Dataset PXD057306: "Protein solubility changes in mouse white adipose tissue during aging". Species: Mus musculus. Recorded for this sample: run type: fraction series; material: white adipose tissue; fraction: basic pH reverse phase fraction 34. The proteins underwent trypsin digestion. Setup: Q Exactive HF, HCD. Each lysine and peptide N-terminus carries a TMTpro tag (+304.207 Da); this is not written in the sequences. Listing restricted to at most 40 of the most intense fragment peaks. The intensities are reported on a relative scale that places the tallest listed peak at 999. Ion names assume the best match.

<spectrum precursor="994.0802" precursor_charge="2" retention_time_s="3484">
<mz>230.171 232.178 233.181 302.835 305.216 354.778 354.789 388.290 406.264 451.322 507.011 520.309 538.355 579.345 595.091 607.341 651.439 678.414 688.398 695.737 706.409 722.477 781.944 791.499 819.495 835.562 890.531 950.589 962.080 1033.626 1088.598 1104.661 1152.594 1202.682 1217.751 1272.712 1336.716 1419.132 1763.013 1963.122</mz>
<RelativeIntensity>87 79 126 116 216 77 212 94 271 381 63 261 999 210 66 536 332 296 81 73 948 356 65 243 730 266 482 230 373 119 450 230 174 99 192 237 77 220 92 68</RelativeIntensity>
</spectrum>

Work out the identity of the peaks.
451.32	y(1)
538.36	y(2)
651.44	y(3)
722.48	y(4)
835.56	y(5)
950.59	y(6)
406.26	b(1)
520.31	b(2)
607.34	b(3)
706.41	b(4)
819.50	b(5)
890.53	b(6)
1152.59	b(8)
1336.72	b(10)
1033.63	y(7)-CH4SO
1104.66	y(8)-CH4SO
1217.75	y(9)-CH4SO
688.40	b(4)-H2O
1088.60	b(8)-CH4SO
1272.71	b(10)-CH4SO
579.35	a(3)
678.41	a(4)
791.50	a(5)
962.08	parent-CH4SO^2
305.22	whole tag

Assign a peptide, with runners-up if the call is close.
* TNSVIAM(+15.99)DLAISK (almost certain)

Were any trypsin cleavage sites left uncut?
It has none.

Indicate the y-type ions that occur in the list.
y1, y2, y3, y4, y5 and y6.

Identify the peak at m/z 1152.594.
You are looking at b(8) at m/z 1152.594, which corresponds to the first 8 residues (TNSVIAMD), charge 1+.

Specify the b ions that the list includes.
b1, b2, b3, b4, b5, b6, b8 and b10.